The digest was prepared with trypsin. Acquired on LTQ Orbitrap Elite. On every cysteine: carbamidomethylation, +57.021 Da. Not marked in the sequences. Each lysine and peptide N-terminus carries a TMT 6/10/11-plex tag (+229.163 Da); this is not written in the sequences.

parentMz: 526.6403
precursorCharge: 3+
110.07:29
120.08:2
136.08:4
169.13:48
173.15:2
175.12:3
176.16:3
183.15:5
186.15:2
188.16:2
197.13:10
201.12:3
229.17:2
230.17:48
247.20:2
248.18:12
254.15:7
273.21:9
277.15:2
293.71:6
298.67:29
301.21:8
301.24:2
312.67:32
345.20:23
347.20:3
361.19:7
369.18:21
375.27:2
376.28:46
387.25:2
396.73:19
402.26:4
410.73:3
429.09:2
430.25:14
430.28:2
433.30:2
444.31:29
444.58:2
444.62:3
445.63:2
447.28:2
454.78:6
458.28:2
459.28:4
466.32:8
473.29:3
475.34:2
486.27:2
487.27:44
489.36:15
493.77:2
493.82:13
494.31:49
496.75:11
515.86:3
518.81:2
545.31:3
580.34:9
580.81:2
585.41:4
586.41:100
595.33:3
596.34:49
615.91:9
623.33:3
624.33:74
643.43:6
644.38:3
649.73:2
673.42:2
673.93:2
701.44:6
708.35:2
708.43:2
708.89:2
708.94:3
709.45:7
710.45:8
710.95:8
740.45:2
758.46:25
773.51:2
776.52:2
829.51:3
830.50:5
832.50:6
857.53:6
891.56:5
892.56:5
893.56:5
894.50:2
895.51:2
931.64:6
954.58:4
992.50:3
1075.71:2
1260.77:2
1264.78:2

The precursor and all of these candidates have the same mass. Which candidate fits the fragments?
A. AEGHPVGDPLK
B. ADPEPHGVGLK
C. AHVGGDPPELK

Choice A, AEGHPVGDPLK. Totals of matched b and y ions: 17 for A, 3 for B and 3 for C.

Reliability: confident
Fragment ions:
110.07  Imm-H
169.13  int PV-CO
197.13  int PV
230.17  tag ion
254.15  int PVG
273.21  a1
293.71  y3++
301.21  b1
312.67  b4++
361.19  b5++
369.18  int PVGD
376.28  y1
402.26  a2
410.73  b6++
430.25  b2
459.28  a3
487.27  b3
489.36  y2
496.75  b8++
586.41  y3
596.34  a4
624.33  b4
701.44  y4
740.45  y5-H2O
758.46  y5
857.53  y6
954.58  y7
992.50  b8